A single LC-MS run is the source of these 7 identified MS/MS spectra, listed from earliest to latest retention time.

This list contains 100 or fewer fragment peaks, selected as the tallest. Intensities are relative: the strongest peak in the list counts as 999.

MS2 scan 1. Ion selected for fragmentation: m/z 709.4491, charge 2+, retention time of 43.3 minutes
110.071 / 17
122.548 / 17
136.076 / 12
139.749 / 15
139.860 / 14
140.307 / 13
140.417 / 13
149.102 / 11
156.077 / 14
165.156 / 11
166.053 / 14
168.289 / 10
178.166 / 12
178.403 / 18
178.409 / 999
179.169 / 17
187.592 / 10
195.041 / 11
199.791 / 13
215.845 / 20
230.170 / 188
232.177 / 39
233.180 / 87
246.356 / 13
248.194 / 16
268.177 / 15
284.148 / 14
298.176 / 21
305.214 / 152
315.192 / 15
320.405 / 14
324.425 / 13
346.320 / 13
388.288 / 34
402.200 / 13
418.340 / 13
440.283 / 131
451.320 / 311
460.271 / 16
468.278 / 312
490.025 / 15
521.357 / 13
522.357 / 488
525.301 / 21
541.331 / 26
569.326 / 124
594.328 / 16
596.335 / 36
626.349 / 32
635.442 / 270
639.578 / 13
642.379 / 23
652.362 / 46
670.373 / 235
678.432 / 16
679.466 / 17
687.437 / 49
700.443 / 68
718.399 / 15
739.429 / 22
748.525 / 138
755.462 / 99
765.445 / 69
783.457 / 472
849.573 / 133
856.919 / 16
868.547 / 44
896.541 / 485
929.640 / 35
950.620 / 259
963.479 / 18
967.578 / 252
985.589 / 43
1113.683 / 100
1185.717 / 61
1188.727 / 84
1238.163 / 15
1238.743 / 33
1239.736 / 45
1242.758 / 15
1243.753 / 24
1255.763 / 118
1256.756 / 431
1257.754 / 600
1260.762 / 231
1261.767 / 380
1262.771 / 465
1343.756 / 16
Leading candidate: [+304.2071]-YTTLIAK[+304.2071]
P(correct): 99%
Alternative assignments: none close
Mods: a TMTpro tag on the N-terminus and a TMTpro tag on K7; Order taken from the database: none
Matched peaks:
451.320: y1
522.357: y2
635.442: y3
748.525: y4
849.573: y5
950.620: y6
468.278: b1
569.326: b2
670.373: b3
783.457: b4
896.541: b5
967.578: b6
652.362: b3-H2O
765.445: b4-H2O
440.283: a1
541.331: a2
642.379: a3
755.462: a4
868.547: a5
700.443: p-H2O 2+
136.076: immonium Y
305.214: whole tag

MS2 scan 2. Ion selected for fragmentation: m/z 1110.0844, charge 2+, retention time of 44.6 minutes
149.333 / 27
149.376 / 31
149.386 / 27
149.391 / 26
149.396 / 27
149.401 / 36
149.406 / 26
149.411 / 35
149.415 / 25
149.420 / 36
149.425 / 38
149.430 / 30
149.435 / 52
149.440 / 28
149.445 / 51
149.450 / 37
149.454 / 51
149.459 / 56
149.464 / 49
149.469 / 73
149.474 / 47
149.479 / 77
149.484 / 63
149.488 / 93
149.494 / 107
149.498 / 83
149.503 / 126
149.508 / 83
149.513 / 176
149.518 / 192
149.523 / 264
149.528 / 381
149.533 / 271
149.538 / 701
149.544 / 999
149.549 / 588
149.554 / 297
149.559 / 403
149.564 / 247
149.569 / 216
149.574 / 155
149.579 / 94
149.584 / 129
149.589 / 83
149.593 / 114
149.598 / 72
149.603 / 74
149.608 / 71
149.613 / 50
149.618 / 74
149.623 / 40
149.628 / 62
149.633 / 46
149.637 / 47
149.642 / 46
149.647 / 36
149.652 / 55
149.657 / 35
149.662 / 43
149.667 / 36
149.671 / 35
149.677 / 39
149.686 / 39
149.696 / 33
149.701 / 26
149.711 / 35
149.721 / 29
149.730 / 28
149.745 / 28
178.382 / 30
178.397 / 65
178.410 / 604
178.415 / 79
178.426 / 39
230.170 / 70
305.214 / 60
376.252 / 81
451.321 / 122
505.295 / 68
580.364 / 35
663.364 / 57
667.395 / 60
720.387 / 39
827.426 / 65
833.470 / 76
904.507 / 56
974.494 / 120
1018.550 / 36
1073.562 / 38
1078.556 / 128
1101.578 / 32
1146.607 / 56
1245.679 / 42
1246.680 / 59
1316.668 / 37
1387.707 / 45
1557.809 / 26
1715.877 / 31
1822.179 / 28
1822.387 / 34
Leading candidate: [+304.2071]-AEGTGLANQVFC[+57.0215]SEK[+304.2071]
P(correct): 90%
Alternative assignments: none close
Mods: a TMTpro tag on the N-terminus, carbamidomethylation on C12 and a TMTpro tag on K15; Order taken from the database: G3-T4
Matched peaks:
451.321: y1
580.364: y2
667.395: y3
827.426: y4
974.494: y5
1073.562: y6
376.252: b1
505.295: b2
663.364: b4
720.387: b5
833.470: b6
904.507: b7
1018.550: b8
1146.607: b9
1245.679: b10
1101.578: p-NH3 2+
305.214: whole tag
1246.680: b10 13C

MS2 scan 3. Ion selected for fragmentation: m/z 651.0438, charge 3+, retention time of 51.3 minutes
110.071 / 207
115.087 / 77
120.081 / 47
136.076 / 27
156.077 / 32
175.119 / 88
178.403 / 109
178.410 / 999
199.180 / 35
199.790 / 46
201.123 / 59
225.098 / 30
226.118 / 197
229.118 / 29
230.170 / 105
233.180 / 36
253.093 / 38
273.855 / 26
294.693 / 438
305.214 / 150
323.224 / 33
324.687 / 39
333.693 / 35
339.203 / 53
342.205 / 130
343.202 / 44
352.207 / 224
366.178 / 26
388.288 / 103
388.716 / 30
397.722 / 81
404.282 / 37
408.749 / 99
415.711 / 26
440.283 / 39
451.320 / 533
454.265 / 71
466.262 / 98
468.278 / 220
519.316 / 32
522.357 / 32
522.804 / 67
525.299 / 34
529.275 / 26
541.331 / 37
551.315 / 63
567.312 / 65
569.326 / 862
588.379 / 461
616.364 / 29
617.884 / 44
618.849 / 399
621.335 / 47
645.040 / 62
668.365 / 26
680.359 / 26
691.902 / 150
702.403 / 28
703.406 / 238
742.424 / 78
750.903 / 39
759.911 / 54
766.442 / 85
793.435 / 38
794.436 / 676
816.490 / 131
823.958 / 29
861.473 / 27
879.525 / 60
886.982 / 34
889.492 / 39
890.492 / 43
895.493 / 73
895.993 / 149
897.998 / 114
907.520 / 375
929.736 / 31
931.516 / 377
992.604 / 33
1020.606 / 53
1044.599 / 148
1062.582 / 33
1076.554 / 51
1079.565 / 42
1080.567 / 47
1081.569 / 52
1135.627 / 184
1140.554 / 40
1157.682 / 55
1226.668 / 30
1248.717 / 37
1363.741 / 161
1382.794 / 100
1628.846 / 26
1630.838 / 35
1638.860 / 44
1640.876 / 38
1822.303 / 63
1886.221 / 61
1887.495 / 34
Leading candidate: [+304.2071]-YTPQLIDLDHK[+304.2071]
P(correct): 99%
Alternative assignments: none close
Mods: a TMTpro tag on the N-terminus and a TMTpro tag on K11; Order taken from the database: P3-Q4
Matched peaks:
451.320: y1
588.379: y2
294.693: y2 2+
703.406: y3
352.207: y3 2+
816.490: y4
408.749: y4 2+
931.516: y5
466.262: y5 2+
1044.599: y6
522.804: y6 2+
1157.682: y7
1382.794: y9
691.902: y9 2+
742.424: y10 2+
468.278: b1
569.326: b2
794.436: b4
907.520: b5
1020.606: b6
1135.627: b7
1248.717: b8
1363.741: b9
750.903: b10 2+
343.202: y3-H2O 2+
551.315: b2-H2O
890.492: b5-NH3
440.283: a1
541.331: a2
766.442: a4
879.525: a5
992.604: a6
645.040: p-H2O 3+
201.123: internal ID-CO
225.098: internal DH-CO
226.118: internal PQ
229.118: internal ID
253.093: internal DH
339.203: internal PQL
342.205: internal LID
366.178: internal LDH
567.312: internal PQLID
110.071: immonium H
136.076: immonium Y
305.214: whole tag

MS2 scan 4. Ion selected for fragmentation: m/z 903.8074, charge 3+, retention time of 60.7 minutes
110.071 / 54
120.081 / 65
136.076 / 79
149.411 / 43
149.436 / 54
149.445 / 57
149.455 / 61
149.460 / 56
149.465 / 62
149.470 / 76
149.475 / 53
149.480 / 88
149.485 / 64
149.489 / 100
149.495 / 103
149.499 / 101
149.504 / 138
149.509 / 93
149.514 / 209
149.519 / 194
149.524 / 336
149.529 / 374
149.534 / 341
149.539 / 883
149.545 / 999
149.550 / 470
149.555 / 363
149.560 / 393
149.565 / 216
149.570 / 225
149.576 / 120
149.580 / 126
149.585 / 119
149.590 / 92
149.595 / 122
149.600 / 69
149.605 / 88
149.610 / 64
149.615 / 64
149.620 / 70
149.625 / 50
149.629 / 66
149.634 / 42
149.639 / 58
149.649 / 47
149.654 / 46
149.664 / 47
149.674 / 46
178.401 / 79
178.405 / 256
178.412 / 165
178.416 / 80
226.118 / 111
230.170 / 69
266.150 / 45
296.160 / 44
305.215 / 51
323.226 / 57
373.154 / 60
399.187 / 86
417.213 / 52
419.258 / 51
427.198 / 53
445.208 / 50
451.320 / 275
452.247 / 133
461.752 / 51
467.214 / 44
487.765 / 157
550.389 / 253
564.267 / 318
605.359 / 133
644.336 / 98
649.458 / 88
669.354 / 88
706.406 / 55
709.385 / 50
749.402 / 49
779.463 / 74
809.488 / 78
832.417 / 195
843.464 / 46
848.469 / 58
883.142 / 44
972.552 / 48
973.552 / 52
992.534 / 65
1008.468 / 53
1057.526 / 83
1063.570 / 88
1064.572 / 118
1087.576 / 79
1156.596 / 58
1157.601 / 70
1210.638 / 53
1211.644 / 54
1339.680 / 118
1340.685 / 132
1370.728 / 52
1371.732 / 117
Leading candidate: [+304.2071]-NSVTGGTAAFEPSVDYC[+57.0215]VVK[+304.2071]
P(correct): 90%
Alternative assignments: none close
Mods: a TMTpro tag on the N-terminus, carbamidomethylation on C17 and a TMTpro tag on K20; Order taken from the database: S2-V3, G5-A8, P12-V14
Matched peaks:
451.320: y1
550.389: y2
649.458: y3
809.488: y4
972.552: y5
1087.576: y6
1370.728: y9
419.258: b1
605.359: b3
706.406: b4
992.534: b8
1063.570: b9
1210.638: b10
1339.680: b11
120.081: immonium F
136.076: immonium Y
305.215: whole tag
973.552: y5 13C
1211.644: b10 13C
1340.685: b11 13C

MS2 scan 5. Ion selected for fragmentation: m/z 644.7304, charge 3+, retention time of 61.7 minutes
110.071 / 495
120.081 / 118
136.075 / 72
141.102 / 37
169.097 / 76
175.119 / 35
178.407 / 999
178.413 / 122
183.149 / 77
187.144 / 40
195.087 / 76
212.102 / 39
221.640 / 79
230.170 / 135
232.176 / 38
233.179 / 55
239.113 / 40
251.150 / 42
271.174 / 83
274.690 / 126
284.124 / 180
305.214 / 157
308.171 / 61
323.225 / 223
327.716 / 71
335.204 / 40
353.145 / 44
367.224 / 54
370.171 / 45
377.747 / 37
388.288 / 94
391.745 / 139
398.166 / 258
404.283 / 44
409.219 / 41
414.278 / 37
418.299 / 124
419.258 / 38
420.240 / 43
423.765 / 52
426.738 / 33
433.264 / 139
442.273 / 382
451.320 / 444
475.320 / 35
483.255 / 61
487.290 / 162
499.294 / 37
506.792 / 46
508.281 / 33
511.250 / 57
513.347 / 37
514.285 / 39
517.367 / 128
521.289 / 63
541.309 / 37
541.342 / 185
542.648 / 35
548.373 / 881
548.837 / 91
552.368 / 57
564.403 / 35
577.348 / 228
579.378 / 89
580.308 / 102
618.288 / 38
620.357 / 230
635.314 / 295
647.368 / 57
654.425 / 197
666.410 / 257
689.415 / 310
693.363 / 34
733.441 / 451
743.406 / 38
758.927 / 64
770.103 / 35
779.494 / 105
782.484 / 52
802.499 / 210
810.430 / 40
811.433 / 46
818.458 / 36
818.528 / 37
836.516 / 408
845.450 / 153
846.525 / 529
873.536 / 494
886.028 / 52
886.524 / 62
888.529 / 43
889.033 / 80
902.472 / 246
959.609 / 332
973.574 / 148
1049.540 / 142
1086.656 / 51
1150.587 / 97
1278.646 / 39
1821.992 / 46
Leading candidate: [+304.2071]-DTVLLLHGLSQK[+304.2071]
P(correct): 99%
Alternative assignments: none close
Mods: a TMTpro tag on the N-terminus and a TMTpro tag on K12; Order taken from the database: none
Matched peaks:
451.320: y1
579.378: y2
666.410: y3
779.494: y4
836.516: y5
973.574: y6
487.290: y6 2+
1086.656: y7
420.240: b1
521.289: b2
620.357: b3
733.441: b4
846.525: b5
959.609: b6
548.837: b7 2+
577.348: b8 2+
818.528: a5
308.171: internal LHG
110.071: immonium H
305.214: whole tag

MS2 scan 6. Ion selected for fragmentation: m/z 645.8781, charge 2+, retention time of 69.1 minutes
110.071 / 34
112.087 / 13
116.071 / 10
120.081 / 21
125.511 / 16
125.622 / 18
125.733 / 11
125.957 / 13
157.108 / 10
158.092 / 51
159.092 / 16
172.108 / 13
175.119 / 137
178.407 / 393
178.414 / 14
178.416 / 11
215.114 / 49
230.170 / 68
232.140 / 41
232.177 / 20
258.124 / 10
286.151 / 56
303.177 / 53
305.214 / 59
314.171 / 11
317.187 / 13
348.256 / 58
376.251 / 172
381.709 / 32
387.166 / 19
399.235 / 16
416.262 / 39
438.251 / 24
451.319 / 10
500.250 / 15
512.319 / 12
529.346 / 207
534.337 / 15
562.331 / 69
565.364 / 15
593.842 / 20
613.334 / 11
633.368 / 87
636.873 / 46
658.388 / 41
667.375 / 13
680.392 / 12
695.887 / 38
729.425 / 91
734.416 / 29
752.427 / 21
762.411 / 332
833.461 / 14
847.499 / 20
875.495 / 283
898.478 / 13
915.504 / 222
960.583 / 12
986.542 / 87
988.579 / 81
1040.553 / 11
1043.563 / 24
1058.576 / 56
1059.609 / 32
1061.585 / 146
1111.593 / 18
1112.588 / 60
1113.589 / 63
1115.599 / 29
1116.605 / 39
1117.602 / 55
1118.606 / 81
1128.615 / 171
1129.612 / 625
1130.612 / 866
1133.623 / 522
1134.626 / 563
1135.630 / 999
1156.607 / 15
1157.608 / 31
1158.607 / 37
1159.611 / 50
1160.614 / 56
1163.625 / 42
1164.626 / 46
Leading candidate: [+304.2071]-AWAELLAGR
P(correct): 99%
Alternative assignments: none close
Mods: a TMTpro tag on the N-terminus; Order taken from the database: none
Matched peaks:
175.119: y1
232.140: y2
303.177: y3
416.262: y4
529.346: y5
658.388: y6
729.425: y7
915.504: y8
376.251: b1
562.331: b2
633.368: b3
762.411: b4
875.495: b5
988.579: b6
1059.609: b7
157.108: y1-H2O
158.092: y1-NH3
215.114: y2-NH3
286.151: y3-NH3
399.235: y4-NH3
512.319: y5-NH3
898.478: y8-NH3
348.256: a1
534.337: a2
734.416: a4
847.499: a5
960.583: a6
636.873: p-H2O 2+
314.171: internal AEL
387.166: internal WAE
500.250: internal WAEL
112.087: immonium R-NH3
159.092: immonium W
305.214: whole tag

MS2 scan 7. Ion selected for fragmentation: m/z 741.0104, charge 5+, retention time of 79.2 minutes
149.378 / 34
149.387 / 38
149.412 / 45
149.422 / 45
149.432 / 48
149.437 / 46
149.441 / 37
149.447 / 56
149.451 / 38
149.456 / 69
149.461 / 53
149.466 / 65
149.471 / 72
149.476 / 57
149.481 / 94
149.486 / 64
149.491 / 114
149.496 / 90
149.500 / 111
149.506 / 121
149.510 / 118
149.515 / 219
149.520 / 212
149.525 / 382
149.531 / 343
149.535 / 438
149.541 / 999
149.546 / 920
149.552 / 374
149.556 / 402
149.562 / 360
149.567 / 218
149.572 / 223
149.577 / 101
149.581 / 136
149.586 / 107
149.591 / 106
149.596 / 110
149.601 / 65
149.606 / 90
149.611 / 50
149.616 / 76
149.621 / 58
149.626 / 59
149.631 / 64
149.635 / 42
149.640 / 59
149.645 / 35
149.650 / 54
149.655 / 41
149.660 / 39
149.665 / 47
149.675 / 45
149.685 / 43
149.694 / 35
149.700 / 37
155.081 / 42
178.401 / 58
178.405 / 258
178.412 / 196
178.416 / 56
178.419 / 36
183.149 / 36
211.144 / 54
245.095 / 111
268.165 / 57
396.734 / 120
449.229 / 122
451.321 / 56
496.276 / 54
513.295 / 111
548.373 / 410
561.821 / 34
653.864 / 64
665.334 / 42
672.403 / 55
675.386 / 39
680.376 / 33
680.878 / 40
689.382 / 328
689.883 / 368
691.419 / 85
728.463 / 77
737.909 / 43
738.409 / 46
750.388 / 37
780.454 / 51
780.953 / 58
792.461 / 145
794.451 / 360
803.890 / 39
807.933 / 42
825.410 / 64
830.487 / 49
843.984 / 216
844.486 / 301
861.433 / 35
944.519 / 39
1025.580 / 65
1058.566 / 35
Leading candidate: [+304.2071]-RPQQPNPPSAPLVPGLLDQSNPLSTPM[+15.9949]PK[+304.2071]
P(correct): 90%
Alternative assignments: none close
Mods: a TMTpro tag on the N-terminus, oxidation on M27 and a TMTpro tag on K29; Order taken from the database: R1-N6, P8-S9, P14-T25, P26-M27
Matched peaks:
451.321: y1
548.373: y2
792.461: y4
396.734: y4 2+
1025.580: b6
513.295: b6 2+
561.821: b7 2+
653.864: b9 2+
689.382: b10 2+
737.909: b11 2+
794.451: b12 2+
843.984: b13 2+
728.463: y4-CH4SO
680.376: b10-H2O 2+
680.878: b10-H2O 2+ 13C
689.883: b10 2+ 13C
738.409: b11 2+ 13C
844.486: b13 2+ 13C

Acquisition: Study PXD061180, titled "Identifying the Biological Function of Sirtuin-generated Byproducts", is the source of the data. The sample under study is from Homo sapiens. Conditions of this sample: strain: HCT116; material: cell lysate; extract: soluble fraction after 48-58 °C heat gradient; multiplexed treatments: water control, O-acetyl-ADP-ribose, ADP-ribose, nicotinamide, NAD, AMP (1 mM each). Proteins were subjected to digestion with trypsin. The instrument was Orbitrap Fusion Lumos, and the fragmentation method was HCD.